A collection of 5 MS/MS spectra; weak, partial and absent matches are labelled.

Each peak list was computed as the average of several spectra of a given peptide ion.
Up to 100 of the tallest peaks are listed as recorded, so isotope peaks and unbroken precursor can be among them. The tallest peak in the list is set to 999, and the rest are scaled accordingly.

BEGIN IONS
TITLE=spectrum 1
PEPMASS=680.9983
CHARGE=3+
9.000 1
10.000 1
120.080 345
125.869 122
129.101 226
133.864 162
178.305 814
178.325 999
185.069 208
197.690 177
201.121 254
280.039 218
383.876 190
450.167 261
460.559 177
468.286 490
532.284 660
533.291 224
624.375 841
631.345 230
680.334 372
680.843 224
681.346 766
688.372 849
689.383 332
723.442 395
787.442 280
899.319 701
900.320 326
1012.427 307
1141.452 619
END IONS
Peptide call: M(+15.99)VADM(+15.99)GFDIEIVGVPIM(+15.99)R 0.90
PTMs: oxidation on M1, oxidation on M5 and oxidation on M17
Explained intensity: 56%
Order taken from the database: M1-D8, P15-R18
Ion assignments:
mz,ion
688.37,y6
624.38,y6-CH4SO
899.32,b8
532.28,y4
1141.45,b10
468.29,y4-CH4SO
723.44,y7-CH4SO
120.08,Imm-F
689.38,y6 isotope
900.32,b8 isotope
1012.43,b9
787.44,y7
631.35,y5
533.29,y4 isotope

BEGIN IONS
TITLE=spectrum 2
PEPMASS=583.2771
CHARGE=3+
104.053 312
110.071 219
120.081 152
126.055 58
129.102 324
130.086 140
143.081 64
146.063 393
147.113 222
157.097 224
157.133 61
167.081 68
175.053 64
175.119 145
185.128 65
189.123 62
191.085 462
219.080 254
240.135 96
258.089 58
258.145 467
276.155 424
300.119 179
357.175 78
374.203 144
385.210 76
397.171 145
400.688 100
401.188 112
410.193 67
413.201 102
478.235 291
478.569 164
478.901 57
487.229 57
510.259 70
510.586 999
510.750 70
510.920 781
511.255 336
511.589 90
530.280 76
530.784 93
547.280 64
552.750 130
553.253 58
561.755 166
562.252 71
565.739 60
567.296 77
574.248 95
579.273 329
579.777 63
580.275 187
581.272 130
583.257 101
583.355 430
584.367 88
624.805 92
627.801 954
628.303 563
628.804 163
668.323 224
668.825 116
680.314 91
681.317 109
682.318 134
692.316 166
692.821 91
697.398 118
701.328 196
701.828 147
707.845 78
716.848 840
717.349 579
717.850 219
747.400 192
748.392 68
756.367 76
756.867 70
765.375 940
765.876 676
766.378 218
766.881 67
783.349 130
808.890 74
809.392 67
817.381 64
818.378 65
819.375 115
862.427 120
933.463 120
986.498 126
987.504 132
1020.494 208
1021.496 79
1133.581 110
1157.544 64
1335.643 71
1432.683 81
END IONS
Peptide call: MSPPSDLSADSIRDEK 0.99
PTMs: none
Explained intensity: 60%
Order taken from the database: S11-I12, R13-D14
Ion assignments:
mz,ion
510.59,y14+++
765.38,y14++
716.85,y13++
510.92,y14+++ isotope
765.88,y14++ isotope
717.35,y13++ isotope
258.15,y2-H2O
191.09,a2
276.16,y2
511.26,y14+++ 2nd isotope
129.10,y1-H2O
104.05,Imm-M
478.24,y13+++
219.08,b2
668.32,y12++
147.11,y1
717.85,y13++ 2nd isotope
766.38,y14++ 2nd isotope
1020.49,y9
747.40,y6
300.12,int. PSD
478.57,y13+++ isotope
397.17,int. PPSD
374.20,y6++
130.09,y1-NH3
862.43,y7
933.46,y8
668.83,y12++ isotope
1133.58,y10
413.20,int. PSDL
624.81,y11++
511.59,y14+++ 3rd isotope
1432.68,y13
1021.50,y9 isotope
707.85,y13-H2O++
567.30,y10++
756.37,y14-H2O++
808.89,y15++
1335.64,y12
510.26,int. PPSDL
510.75,y9++
756.87,y14-H2O++ isotope
748.39,y6 isotope
809.39,y15++ isotope
766.88,y14++ 3rd isotope
547.28,y4
478.90,y13+++ 2nd isotope

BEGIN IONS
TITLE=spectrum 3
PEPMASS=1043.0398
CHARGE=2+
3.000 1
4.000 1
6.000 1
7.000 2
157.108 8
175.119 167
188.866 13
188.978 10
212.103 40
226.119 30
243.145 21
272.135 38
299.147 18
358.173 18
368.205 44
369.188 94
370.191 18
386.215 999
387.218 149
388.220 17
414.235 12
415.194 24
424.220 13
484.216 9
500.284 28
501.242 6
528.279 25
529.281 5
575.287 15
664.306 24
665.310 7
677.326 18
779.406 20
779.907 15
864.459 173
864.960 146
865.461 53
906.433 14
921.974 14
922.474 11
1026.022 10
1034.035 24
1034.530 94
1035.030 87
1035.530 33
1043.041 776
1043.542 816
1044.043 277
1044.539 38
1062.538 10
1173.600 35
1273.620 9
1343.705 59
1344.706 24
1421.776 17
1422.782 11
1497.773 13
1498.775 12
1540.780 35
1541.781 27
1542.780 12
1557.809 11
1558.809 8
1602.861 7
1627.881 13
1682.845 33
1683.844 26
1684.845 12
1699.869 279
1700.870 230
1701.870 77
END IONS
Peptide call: NKDGIPAVVERLEYDPNR 0.90
PTMs: none
Explained intensity: 95%
Order taken from the database: N1-K2, P6-E10, L12-E13, P16-N17
Ion assignments:
mz,ion
386.22,y3
1043.54,precursor++ isotope
1043.04,precursor++
1699.87,b15
1044.04,precursor++ 2nd isotope
1700.87,b15 isotope
864.46,y15++
175.12,y1
387.22,y3 isotope
864.96,y15++ isotope
369.19,y3-NH3
1034.53,precursor-NH3++
1035.03,precursor-NH3++ isotope
1701.87,b15 2nd isotope
865.46,y15++ 2nd isotope
368.21,y3-H2O
212.10,int. PN
1044.54,precursor++ 3rd isotope
272.14,y2-NH3
1540.78,y13-NH3
1682.85,b15-NH3
1035.53,precursor-NH3++ 2nd isotope
226.12,b2-NH3
500.28,a5
1541.78,y13-NH3 isotope
1683.84,b15-NH3 isotope
528.28,b5
664.31,y5
1034.04,precursor-H2O++
415.19,b4
243.15,b2
779.41,y13++
370.19,y3-NH3 isotope
358.17,b3
388.22,y3 2nd isotope
1421.78,b13
779.91,y13++ isotope
906.43,y7
921.97,y16++
1542.78,y13-NH3 2nd isotope
1684.85,b15-NH3 2nd isotope
414.24,int. KDGI
1422.78,b13 isotope
1557.81,y13
922.47,y16++ isotope
1062.54,y8
484.22,y4-NH3
1273.62,y10-NH3
1558.81,y13 isotope
157.11,y1-H2O
665.31,y5 isotope
501.24,y4
529.28,b5 isotope

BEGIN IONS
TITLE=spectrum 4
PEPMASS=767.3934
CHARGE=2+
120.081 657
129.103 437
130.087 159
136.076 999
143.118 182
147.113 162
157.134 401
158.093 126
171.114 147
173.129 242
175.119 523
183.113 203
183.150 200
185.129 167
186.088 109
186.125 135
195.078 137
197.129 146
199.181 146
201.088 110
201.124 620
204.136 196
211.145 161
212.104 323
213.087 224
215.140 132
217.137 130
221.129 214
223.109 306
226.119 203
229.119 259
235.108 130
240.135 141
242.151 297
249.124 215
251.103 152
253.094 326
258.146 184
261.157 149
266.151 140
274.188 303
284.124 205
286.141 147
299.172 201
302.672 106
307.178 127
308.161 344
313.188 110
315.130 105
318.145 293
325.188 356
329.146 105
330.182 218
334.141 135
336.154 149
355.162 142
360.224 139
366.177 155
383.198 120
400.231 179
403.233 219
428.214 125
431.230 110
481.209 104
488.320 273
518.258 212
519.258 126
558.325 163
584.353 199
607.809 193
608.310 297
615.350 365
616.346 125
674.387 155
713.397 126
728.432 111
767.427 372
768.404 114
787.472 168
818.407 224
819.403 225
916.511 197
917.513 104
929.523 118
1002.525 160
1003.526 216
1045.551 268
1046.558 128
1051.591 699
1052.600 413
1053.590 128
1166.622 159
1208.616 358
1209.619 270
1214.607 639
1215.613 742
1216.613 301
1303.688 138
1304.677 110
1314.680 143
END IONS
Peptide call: N(+0.98)PLYEEIADVTIR 0.99
PTMs: deamidation on N1
Explained intensity: 20%
Order taken from the database: N1-P2, A8-D9, V10-I12
Ion assignments:
mz,ion
136.08,Imm-Y
175.12,y1
1208.62,y10
308.16,b3-H2O
488.32,y4
1209.62,y10 isotope
1045.55,y9
213.09,b2
916.51,y8
787.47,y7
674.39,y6
1303.69,y11-H2O
195.08,b2-H2O
1046.56,y9 isotope
158.09,y1-NH3
1304.68,y11-H2O isotope
917.51,y8 isotope

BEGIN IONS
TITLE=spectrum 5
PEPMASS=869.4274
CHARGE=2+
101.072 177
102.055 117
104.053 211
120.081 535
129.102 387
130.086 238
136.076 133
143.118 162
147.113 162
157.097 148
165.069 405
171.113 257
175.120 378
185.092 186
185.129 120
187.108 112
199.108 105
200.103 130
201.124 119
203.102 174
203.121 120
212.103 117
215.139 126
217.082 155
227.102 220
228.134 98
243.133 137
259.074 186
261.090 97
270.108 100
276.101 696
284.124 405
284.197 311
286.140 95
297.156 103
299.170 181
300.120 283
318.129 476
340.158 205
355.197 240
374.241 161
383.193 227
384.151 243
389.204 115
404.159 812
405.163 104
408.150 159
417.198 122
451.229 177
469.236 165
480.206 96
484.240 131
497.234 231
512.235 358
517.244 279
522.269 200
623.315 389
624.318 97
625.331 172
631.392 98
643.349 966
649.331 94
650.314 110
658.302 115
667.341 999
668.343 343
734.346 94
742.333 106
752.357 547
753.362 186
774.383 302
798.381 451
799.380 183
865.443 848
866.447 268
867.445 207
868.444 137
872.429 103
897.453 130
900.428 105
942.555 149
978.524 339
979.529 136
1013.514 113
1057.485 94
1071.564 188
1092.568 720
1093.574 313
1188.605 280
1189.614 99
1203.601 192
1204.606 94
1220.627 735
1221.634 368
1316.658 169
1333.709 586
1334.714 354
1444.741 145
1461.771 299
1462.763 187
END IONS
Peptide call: M(+15.99)QQLQN(+0.98)IIETAFER 0.70 or M(+15.99)QQ(+0.98)LQNIIETAFER 0.20 or M(+15.99)QQLQ(+0.98)NIIETAFER 0.05
Ion assignments for the first candidate:
mz,ion
865.44,y7
404.16,b3
276.10,b2
752.36,y6
120.08,Imm-F
623.32,y5
175.12,y1
978.52,y8
517.24,b4
866.45,y7 isotope
104.05,Imm-M
867.45,y7 2nd isotope
340.16,b3-CH4SO
522.27,y4
1203.60,y10-H2O
753.36,y6 isotope
259.07,b2-NH3
101.07,Imm-Q
451.23,y3
1444.74,y12-H2O
868.44,y7 3rd isotope
979.53,y8 isotope
212.10,b2-CH4SO
102.06,Imm-E
405.16,b3 isotope
624.32,y5 isotope
1204.61,y10-H2O isotope
734.35,y6-H2O

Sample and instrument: The biological material was derived from Escherichia coli. These are HCD spectra.